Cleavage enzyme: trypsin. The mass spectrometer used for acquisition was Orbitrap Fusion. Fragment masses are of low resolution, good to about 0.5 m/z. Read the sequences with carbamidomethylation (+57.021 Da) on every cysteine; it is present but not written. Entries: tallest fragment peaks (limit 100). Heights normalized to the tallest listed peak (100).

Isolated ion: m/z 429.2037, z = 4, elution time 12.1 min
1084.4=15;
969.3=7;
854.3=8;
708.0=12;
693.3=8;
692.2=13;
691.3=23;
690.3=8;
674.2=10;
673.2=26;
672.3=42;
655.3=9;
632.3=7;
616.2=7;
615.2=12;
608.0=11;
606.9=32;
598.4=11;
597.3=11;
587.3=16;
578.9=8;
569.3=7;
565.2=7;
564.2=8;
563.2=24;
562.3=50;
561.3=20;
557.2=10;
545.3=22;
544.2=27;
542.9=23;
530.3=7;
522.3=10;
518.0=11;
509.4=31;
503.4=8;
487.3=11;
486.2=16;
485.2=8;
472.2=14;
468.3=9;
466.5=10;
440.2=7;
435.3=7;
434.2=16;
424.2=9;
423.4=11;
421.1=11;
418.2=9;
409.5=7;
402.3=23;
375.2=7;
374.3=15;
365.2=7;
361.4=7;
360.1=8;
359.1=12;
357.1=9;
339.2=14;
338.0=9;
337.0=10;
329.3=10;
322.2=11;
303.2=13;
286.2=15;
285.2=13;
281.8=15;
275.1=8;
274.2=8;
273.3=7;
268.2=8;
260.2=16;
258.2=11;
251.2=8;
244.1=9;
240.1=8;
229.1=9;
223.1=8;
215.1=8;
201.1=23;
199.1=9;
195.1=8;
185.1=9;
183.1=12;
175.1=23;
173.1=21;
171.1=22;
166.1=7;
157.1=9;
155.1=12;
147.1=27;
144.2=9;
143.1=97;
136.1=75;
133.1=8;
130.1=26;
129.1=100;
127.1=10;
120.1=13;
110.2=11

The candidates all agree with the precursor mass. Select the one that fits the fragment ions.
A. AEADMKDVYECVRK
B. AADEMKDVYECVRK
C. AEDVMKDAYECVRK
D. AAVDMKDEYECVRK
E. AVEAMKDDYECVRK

The answer is E. Matches among the b and y ions: 12 for A, 14 for B, 13 for C, 12 for D and 17 for E.

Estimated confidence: very strong
Interpreted peaks: 129.1 -> y1-H2O; 143.1 -> a2; 136.1 -> imm(Y); 562.3 -> y4; 672.3 -> y10++; 606.9 -> y9++; 147.1 -> y1; 563.2 -> y4 M+1; 402.3 -> y3; 691.3 -> y5; 542.9 -> y8++; 171.1 -> b2; 281.8 -> y4++; 1084.4 -> y8; 286.2 -> y2-NH3; 285.2 -> y2-H2O; 692.2 -> y5 M+1; 303.2 -> y2; 708.0 -> y11++; 854.3 -> y6; 503.4 -> b9-H2O++; 969.3 -> y7